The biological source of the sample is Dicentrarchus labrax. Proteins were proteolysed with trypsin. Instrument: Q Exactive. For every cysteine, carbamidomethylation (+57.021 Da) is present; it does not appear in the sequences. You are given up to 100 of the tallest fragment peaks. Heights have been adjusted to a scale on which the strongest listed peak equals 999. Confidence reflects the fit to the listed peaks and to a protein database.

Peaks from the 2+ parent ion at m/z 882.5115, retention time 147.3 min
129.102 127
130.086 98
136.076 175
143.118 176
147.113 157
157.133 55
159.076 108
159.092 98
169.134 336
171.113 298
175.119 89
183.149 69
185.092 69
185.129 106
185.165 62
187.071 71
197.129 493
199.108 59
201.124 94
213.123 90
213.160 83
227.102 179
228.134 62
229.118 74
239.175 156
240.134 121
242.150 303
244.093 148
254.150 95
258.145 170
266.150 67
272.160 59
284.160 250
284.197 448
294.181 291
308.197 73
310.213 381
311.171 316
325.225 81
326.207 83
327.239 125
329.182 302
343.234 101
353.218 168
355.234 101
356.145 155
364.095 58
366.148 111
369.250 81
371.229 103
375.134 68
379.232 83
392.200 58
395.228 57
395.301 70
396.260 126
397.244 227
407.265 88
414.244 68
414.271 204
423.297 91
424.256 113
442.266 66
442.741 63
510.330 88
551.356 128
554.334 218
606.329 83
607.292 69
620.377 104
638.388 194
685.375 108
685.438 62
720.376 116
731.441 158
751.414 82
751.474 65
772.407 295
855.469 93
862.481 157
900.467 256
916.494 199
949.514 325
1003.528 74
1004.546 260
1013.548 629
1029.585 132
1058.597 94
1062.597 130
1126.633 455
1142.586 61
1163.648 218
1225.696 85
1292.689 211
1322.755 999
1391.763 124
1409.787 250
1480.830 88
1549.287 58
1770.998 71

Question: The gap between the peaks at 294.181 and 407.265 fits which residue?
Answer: Spacing 113.084 -> leucine or isoleucine (L/I), residue mass 113.084.

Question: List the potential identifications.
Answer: {"LGLASPVILQSMFIFK": "99%"}

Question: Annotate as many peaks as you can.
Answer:
| m/z | ion |
|---|---|
| 129.102 | y1-H2O |
| 130.086 | y1-NH3 |
| 143.118 | a2 |
| 147.113 | y1 |
| 171.113 | b2 |
| 242.150 | int GLA |
| 254.150 | int LAS-H2O |
| 266.150 | int SPV-H2O |
| 272.160 | int LAS |
| 284.160 | int SPV |
| 284.197 | b3 |
| 294.181 | y2 |
| 310.213 | int PVI |
| 311.171 | int LQS-H2O |
| 327.239 | a4 |
| 329.182 | int LQS |
| 355.234 | b4 |
| 366.148 | int SMF |
| 392.200 | int MFI |
| 397.244 | int SPVI |
| 407.265 | y3 |
| 414.271 | a5 |
| 423.297 | int PVIL |
| 424.256 | b5-H2O |
| 442.266 | b5 |
| 551.356 | int PVILQ |
| 554.334 | y4 |
| 620.377 | b7-H2O |
| 638.388 | b7 |
| 685.375 | y5 |
| 751.474 | b8 |
| 772.407 | y6 |
| 900.467 | y7 |
| 1013.548 | y8 |
| 1126.633 | y9 |
| 1225.696 | y10 |
| 1322.755 | y11 |
| 1409.787 | y12 |
| 1480.830 | y13 |

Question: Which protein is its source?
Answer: Phytanoyl-CoA dioxygenase domain-containing protein 1 (A0A8C4IE18), residues 152 to 167; it is shared, with other genes numbering 3.

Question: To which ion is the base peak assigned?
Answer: You are looking at y11 at m/z 1322.755, which corresponds to the last 11 residues (PVILQSMFIFK), charge 1+.

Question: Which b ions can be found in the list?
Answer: b2, b3, b4, b5, b7 and b8.

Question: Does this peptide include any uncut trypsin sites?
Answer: The peptide contains none.